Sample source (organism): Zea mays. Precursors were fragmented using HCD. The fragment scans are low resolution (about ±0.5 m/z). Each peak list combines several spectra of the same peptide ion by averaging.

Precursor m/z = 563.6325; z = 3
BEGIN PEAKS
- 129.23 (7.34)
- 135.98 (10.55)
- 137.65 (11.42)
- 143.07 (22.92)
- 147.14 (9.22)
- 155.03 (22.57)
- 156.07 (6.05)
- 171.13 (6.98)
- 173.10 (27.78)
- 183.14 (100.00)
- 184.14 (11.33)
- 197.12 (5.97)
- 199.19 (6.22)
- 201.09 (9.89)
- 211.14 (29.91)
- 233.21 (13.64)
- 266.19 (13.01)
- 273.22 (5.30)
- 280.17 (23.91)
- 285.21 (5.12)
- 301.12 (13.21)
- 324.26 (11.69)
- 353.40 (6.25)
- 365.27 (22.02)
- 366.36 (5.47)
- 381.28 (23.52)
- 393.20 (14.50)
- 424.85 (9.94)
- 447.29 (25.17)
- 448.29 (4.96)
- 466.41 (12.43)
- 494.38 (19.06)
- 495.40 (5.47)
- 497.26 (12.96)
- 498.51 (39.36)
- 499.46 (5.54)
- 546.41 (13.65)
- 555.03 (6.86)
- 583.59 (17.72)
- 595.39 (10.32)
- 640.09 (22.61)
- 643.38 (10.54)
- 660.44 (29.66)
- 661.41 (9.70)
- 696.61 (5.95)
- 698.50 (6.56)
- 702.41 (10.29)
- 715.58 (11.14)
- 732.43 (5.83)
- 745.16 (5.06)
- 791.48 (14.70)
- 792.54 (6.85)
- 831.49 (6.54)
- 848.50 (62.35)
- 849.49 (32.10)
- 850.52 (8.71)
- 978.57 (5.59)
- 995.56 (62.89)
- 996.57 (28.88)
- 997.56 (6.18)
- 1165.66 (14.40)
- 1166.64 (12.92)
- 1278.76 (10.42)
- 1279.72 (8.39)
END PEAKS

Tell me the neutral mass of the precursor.
1687.876 Da = 3 × (m/z − 1.00728).

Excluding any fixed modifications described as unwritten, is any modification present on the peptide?
None to report.

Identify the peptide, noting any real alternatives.
- EAPILGIFGMNVYHK (very strong)

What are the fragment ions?
147.14 (y1), 447.29 (y3), 546.41 (y4), 660.44 (y5), 791.48 (y6), 848.50 (y7), 424.85 (y7²⁺), 995.56 (y8), 498.51 (y8²⁺), 555.03 (y9²⁺), 1165.66 (y10), 583.59 (y10²⁺), 1278.76 (y11), 640.09 (y11²⁺), 696.61 (y12²⁺), 745.16 (y13²⁺), 497.26 (y13³⁺), 201.09 (b2), 129.23 (y1-H2O), 266.19 (y2-H2O), 643.38 (y5-NH3), 831.49 (y7-NH3), 978.57 (y8-NH3), 183.14 (b2-H2O), 280.17 (b3-H2O), 393.20 (b4-H2O), 173.10 (a2), 448.29 (y3+i), 661.41 (y5+i), 792.54 (y6+i), 849.49 (y7+i), 996.57 (y8+i), 1166.64 (y10+i), 1279.72 (y11+i)

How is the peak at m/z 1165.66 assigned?
The identity of the m/z 1165.66 peak is y10: the last 10 residues (GIFGMNVYHK), charge 1+.

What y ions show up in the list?
y1, y3, y4, y5, y6, y7, y8, y9, y10, y11, y12 and y13.

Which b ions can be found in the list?
b2.

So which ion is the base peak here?
That's b2-H2O at m/z 183.14, in other words the first 2 residues (EA), charge 1+ after loss of water.